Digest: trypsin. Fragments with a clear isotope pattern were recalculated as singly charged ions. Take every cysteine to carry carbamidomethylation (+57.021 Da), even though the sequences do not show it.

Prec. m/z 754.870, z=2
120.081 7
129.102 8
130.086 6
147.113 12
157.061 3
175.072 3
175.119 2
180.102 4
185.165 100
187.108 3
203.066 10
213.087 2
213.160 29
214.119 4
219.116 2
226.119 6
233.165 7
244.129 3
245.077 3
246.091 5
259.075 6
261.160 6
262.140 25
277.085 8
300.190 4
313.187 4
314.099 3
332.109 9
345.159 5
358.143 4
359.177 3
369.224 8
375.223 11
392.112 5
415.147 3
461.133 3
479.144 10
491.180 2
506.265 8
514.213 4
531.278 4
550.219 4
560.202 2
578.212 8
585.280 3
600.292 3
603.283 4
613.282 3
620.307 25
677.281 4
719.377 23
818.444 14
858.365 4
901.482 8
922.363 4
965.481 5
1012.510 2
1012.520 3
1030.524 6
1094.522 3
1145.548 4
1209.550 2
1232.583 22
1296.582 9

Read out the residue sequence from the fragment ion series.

The precursor is at m/z 754.870, its charge is 2+, and its neutral mass is 1507.725 Da.

Take water plus a proton (19.018) as the start and read the y series from the C-terminus:
y1 147.113: +128.095 = K
y2 262.140: +115.027 = D
y3 375.223: +113.083 = L/I
y4 506.265: +131.042 = M
y5 620.307: +114.042 = N
y6 719.377: +99.070 = V
y7 818.444: +99.067 = V
y8 965.481: +147.037 = M(+15.99)
y9 1094.522: +129.041 = E
y10 1209.550: +115.028 = D
y11 1296.582: +87.032 = S
Mass difference, last y ion to MH+: 212.15 = a gap consistent with L/I + V

Take a proton (1.007) as the start and read the b series from the N-terminus:
b2 213.160: +212.153 = a gap consistent with L/I + V
b3 300.190: +87.030 = S

That gives [212.153 Da]SDEM[+15.9949]VVNMLDK; these steps do not settle the rest. L = Leu or Ile.

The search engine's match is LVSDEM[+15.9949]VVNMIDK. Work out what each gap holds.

212.153: LV, 212.152 by calculation
Total: 1507.726 Da calculated, 1507.725 Da from the precursor.

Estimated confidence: high, 99%
Fragment assignments:
y1-H2O: 129.102
y1-NH3: 130.086
y1: 147.113
int SD-CO: 175.072
a2: 185.165
int VS: 187.108
int SD: 203.066
b2: 213.160
int VN: 214.119
y2-H2O: 244.129
int DE: 245.077
int NM: 246.091
int EM[+15.9949]-H2O: 259.075
y2: 262.140
int EM[+15.9949]: 277.085
b3: 300.190
int VVN: 313.187
int SDE-H2O: 314.099
int SDE: 332.109
int VNM: 345.159
int NMI: 359.177
y3: 375.223
int DEM[+15.9949]: 392.112
int SDEM[+15.9949]: 479.144
int DEM[+15.9949]V: 491.180
y4: 506.265
y5-NH3: 603.283
y5: 620.307
y6: 719.377
y7: 818.444
y8-CH4SO: 901.482
y8: 965.481
y9-CH4SO: 1030.524
y9: 1094.522
y10-CH4SO: 1145.548
y10: 1209.550
y11-CH4SO: 1232.583
y11: 1296.582